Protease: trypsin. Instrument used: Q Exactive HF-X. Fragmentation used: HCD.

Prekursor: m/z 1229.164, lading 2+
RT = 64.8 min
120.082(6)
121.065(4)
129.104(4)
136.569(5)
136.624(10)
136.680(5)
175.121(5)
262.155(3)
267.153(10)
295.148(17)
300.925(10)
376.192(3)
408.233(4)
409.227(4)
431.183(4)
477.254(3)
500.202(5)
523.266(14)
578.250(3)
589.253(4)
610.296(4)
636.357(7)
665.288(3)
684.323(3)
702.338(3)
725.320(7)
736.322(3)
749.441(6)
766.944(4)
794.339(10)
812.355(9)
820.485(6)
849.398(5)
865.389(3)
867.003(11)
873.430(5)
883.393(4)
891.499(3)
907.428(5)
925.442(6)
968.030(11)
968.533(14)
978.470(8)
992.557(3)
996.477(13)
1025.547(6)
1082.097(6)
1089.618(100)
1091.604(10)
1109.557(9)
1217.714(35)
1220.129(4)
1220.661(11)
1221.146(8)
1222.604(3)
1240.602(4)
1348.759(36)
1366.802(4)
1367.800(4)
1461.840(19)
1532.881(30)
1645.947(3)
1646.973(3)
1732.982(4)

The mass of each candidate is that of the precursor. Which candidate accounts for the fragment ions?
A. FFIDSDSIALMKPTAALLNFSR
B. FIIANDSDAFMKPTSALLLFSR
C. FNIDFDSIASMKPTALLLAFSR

The answer is A. Totals of matched b and y ions: 28 for A, 3 for B and 3 for C.

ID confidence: 0.99
Ions assigned: 175.12 -> y1 +R, 262.16 -> y2 +S, 409.23 -> y3 +F, 523.27 -> y4 +N, 636.36 -> y5 +L, 749.44 -> y6 +L, 820.49 -> y7 +A, 992.56 -> y9 +TA, 1089.62 -> y10 +P, 1217.71 -> y11 +K, 1348.76 -> y12 +M, 1461.84 -> y13 +L, 1532.88 -> y14 +A, 766.94 -> y14++, 1645.95 -> y15 +I, 1732.98 -> y16 +S, 867.00 -> y16++, 1025.55 -> y19++ +DSD, 1082.10 -> y20++ +I, 295.15 -> b2 +FF, 408.23 -> b3 +I, 610.30 -> b5 +DS, 725.32 -> b6 +D, 812.36 -> b7 +S, 925.44 -> b8 +I, 996.48 -> b9 +A, 1109.56 -> b10 +L, 1240.60 -> b11 +M, 968.03 -> b18++, 794.34 -> b7-H2O, 907.43 -> b8-H2O, 978.47 -> b9-H2O, 1222.60 -> b11-H2O, 267.15 -> a2, 1220.66 -> parent-NH3++, 376.19 -> int(FID), 431.18 -> int(IDSD), 120.08 -> F immonium, 968.53 -> b18++ isotope